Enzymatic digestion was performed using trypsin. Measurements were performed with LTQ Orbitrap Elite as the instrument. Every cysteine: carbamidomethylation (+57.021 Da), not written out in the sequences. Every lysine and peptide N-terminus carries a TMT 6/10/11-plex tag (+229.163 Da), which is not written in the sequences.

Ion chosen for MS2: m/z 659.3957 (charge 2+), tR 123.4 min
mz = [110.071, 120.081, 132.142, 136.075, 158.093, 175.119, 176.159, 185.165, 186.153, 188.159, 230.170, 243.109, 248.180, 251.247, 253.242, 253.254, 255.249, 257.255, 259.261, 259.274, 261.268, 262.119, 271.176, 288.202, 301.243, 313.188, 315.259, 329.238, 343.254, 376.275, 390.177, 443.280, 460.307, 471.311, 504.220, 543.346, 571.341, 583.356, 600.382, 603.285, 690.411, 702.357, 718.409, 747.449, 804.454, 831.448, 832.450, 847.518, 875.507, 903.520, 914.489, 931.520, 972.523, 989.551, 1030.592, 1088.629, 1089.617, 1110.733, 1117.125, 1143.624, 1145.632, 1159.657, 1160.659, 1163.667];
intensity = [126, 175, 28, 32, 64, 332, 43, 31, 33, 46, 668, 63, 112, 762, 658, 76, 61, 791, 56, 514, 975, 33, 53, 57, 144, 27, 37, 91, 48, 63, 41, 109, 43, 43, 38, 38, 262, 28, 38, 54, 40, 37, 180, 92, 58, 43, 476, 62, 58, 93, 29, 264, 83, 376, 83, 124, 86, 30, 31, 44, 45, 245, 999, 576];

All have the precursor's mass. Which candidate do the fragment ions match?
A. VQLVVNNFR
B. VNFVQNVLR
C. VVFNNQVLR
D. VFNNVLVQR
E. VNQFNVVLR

Candidate E: VNQFNVVLR. The number of matched b and y ions is 3 for A, 8 for B, 6 for C, 3 for D and 13 for E.

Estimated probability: 0.99
Peak labels: 230.170 is intact tag, 832.450 is b5, 989.551 is y8, 175.119 is y1, 931.520 is b6, 571.341 is b3, 718.409 is b4, 120.081 is imm. F, 301.243 is a1, 443.280 is b2, 903.520 is a6, 747.449 is y6, 329.238 is b1, 972.523 is y8-NH3, 1030.592 is b7, 158.093 is y1-NH3, 875.507 is y7, 804.454 is a5, 288.202 is y2, 271.176 is y2-NH3, 390.177 is internal NQF, 690.411 is a4, 504.220 is internal NQFN, 543.346 is a3, 600.382 is y5, 914.489 is b6-NH3, 583.356 is y5-NH3, 313.188 is internal NVV